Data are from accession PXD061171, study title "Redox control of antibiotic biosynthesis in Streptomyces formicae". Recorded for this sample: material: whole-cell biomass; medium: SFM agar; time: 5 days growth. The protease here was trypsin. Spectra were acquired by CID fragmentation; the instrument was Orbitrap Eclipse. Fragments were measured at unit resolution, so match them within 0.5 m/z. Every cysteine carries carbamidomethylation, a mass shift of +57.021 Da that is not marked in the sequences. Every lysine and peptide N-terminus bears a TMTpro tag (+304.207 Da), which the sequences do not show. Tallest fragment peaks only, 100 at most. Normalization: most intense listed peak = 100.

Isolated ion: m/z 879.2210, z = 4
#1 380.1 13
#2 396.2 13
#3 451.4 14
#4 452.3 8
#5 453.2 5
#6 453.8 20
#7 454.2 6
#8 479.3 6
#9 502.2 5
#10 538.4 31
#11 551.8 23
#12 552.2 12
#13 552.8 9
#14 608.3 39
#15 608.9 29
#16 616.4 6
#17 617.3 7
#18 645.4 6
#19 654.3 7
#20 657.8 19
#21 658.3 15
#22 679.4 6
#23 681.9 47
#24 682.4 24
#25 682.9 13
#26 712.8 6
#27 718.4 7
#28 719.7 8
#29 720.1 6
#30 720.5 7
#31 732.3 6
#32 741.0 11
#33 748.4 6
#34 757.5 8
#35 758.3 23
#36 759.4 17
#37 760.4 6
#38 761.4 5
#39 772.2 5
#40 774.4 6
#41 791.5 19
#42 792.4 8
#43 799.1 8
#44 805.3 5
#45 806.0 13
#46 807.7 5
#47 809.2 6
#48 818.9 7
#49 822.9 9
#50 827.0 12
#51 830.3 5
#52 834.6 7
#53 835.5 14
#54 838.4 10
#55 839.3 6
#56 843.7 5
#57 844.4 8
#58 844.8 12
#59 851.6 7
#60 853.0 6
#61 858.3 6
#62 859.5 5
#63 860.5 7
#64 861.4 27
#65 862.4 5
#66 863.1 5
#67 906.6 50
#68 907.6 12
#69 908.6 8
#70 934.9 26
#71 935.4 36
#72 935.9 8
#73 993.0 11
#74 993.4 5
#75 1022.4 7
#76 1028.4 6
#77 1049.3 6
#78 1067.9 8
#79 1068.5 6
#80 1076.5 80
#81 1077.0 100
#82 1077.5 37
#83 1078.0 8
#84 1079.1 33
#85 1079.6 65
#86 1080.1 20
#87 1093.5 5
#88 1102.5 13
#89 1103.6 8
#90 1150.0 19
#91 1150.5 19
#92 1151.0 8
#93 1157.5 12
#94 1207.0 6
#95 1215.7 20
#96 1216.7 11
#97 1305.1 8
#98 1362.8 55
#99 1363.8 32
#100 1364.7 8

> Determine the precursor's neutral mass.
3512.855 Da; that is (m/z − 1.00728) times 4.

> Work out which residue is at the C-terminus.
K, that is, lysine.

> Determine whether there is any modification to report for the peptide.
No, none to report.

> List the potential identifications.
1. AAVVNFPVLFPGEGPDGGGNPGGPTNPGVSK (prob. 99%)

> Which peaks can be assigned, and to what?
451.4 y1 | 538.4 y2 | 791.5 y5 | 396.2 y5++ | 935.4 y18++ | 1077.0 y21++ | 1150.0 y22++ | 645.4 b4 | 1215.7 b9 | 1362.8 b10 | 681.9 b10++ | 774.4 y5-NH3 | 453.8 b6++ or y6++ | 906.6 b6 or y17++ | 792.4 y5 M+1 | 1216.7 b9 M+1 | 1363.8 b10 M+1

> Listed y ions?
y1, y2, y5, y18, y21 and y22.

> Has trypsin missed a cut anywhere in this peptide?
It has none.

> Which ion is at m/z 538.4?
The peak at m/z 538.4 is assigned to y2, which represents the last 2 residues (SK), charge 1+.